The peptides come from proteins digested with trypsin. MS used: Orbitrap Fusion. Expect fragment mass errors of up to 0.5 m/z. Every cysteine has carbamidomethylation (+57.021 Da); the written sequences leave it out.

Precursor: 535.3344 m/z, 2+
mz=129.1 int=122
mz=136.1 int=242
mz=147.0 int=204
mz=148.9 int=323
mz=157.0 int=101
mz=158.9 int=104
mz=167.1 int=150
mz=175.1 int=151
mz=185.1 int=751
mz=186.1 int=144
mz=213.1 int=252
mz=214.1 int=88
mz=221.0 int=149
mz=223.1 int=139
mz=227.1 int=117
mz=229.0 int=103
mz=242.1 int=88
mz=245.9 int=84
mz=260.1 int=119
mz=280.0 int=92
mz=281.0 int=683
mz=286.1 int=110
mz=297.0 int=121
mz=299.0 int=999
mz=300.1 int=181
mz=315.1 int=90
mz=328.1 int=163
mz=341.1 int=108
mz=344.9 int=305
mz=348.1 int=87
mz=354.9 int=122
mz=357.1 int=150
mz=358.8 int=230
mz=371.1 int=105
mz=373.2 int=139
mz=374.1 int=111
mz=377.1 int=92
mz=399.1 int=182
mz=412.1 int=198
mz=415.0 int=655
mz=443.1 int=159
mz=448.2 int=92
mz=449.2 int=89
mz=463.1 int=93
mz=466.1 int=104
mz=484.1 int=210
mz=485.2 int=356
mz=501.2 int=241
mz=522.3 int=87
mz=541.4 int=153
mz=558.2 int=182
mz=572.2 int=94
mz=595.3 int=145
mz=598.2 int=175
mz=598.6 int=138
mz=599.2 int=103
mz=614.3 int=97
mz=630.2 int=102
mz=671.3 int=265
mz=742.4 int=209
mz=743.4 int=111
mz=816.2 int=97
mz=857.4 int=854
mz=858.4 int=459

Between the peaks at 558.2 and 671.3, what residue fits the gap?
The gap equals 113.1 and corresponds to leucine or isoleucine (L/I), which has a residue mass of 113.1.

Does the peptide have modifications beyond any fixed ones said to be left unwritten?
None.

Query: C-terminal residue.
Lysine, K.

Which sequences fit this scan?
* LVDALGQILK (prob. 0.99)

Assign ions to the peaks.
y1 at 147.0; a2 at 185.1; b2 at 213.1; y2-H2O at 242.1; y2 at 260.1; b3 at 328.1; y3 at 373.2; b4 at 399.1; y4 at 501.2; y5 at 558.2; y6 at 671.3; y7 at 742.4; y7 M+1 at 743.4; y8 at 857.4; y8 M+1 at 858.4

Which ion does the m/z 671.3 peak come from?
m/z 671.3, ion y6, the last 6 residues (LGQILK), charge 1+.

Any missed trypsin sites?
No site was missed.

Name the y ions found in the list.
y1, y2, y3, y4, y5, y6, y7 and y8.